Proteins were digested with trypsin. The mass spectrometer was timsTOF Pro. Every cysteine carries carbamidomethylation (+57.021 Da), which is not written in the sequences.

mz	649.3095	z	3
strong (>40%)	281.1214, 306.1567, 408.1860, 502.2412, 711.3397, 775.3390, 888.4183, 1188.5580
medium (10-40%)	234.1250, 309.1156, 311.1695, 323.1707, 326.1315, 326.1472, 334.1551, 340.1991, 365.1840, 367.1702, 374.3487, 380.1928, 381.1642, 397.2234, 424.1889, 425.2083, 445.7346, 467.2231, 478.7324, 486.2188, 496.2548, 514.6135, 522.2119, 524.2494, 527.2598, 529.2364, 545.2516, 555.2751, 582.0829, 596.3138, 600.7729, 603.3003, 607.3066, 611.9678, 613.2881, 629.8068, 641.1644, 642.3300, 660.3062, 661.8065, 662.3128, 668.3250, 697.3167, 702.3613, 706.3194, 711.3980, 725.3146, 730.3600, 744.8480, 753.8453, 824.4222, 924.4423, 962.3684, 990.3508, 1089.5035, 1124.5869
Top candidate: GGPNVWFVSNIDGTHM[+15.9949]AK (prob. 99%)
Modifications: oxidation on M16 | Calculated mass: 1944.9152 Da | Precursor error: -4.4 ppm | Intensity explained: 43% | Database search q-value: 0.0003 | Precursor neutral mass: 1944.907 Da | Residues whose order the peaks leave open: G1-N4, S9-N10, M16-K18
Ion assignments: 309.1156: b4-NH3 | 311.1695: internal PNV | 326.1472: b4 | 365.1840: y3 | 408.1860: b5-NH3 | 425.2083: b5 | 502.2412: y4 | 545.2516: y10++ | 596.3138: y6-CH4SO | 603.3003: y5 | 660.3062: y6 | 668.3250: y12++ | 711.3397: y7-CH4SO | 775.3390: y7 | 824.4222: y8-CH4SO | 888.4183: y8 | 1089.5035: y10 | 1188.5580: y11